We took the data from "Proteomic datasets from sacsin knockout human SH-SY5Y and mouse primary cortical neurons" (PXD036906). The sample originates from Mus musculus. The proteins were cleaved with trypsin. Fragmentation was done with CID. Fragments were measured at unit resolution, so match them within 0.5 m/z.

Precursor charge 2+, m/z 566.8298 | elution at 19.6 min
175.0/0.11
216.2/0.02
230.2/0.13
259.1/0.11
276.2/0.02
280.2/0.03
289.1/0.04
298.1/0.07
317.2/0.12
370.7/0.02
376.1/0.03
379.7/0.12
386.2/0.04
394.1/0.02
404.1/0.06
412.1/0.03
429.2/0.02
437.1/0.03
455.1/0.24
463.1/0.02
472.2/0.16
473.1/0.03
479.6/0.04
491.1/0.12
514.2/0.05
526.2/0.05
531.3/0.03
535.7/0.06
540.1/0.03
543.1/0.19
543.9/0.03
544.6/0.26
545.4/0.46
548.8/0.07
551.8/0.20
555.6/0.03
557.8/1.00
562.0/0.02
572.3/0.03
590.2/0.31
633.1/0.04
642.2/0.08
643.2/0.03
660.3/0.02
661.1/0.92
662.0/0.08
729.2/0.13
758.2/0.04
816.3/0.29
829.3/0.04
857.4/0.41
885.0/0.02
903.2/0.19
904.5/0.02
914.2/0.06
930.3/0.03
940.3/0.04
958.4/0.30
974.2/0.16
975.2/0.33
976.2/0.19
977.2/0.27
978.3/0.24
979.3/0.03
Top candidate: (tmt)-SSSVAPVTR
Match probability: 0.99
Modified residues: a TMT 6/10/11-plex tag on the N-terminus
Elemental formula: C45[13C]4H86N13[15N]O16
Mass error: -0.0 ppm
Bonds covered: 8 of 8
From protein: Protein sidekick-2 (Sdk2, Q6V4S5)
Taxon: Mus musculus
Observed mass: 1131.645 Da
Stretches of unproven order: none
Peak labels: 175.0 (y1+) | 259.1 (y2-NH3+) | 289.1 (a1+) | 317.2 (b1+) | 376.1 (a2+) | 386.2 (b2-H2O+) | 404.1 (b2+) | 455.1 (y4-NH3+) | 463.1 (a3+) | 472.2 (y4+) | 491.1 (b3+) | 526.2 (y5-NH3+) | 543.1 (y5+) | 557.8 (parent-H2O++) | 572.3 (b4-H2O+) | 590.2 (b4+) | 642.2 (y6+) | 661.1 (b5+) | 662.0 (b5+ isotope) | 729.2 (y7+) | 758.2 (b6+) | 816.3 (y8+) | 829.3 (a7+) | 857.4 (b7+) | 940.3 (b8-H2O+) | 958.4 (b8+)